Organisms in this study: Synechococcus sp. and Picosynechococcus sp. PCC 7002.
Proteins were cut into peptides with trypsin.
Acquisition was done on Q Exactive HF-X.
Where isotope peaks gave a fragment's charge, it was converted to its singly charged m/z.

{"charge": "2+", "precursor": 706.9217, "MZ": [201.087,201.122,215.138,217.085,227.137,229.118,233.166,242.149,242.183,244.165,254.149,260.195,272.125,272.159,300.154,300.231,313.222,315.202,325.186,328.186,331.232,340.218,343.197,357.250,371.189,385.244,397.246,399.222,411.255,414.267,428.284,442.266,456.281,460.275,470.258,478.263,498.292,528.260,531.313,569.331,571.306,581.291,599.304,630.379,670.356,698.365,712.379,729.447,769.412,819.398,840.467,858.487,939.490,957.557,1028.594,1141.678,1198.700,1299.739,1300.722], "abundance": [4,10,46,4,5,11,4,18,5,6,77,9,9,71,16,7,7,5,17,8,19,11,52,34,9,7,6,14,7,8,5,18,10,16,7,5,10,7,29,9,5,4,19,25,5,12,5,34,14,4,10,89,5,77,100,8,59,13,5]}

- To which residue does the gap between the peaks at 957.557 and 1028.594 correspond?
  The separation is 71.037, consistent with alanine (A) at residue mass 71.037.

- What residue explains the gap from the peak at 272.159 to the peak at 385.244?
  The interval measures 113.085 and matches leucine or isoleucine (L/I), residue mass 113.084.

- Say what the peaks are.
  260.195	y2
331.232	y3
460.275	y4
531.313	y5
630.379	y6
729.447	y7
858.487	y8
957.557	y9
1028.594	y10
1141.678	y11
1198.700	y12
1299.739	y13
215.138	b2
272.159	b3
385.244	b4
456.281	b5
242.183	y2-H2O
313.222	y3-H2O
442.266	y4-H2O
254.149	b3-H2O
244.165	a3
357.250	a4
428.284	a5
201.087	internal AE
201.122	internal VE-CO
229.118	internal VE
242.149	internal GLA
272.125	internal AEA
300.154	internal AVE
328.186	internal VEV
343.197	internal TGLA
371.189	internal VAEA
399.222	internal AVEV

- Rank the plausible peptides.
  ITGLAVEVVAEAIK (prob. 99%)

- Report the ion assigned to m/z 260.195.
  mz=260.195; ion=y2; description=the last 2 residues (IK), charge 1+

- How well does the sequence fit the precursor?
  The expected m/z is 706.9216, making the error +0.2 ppm.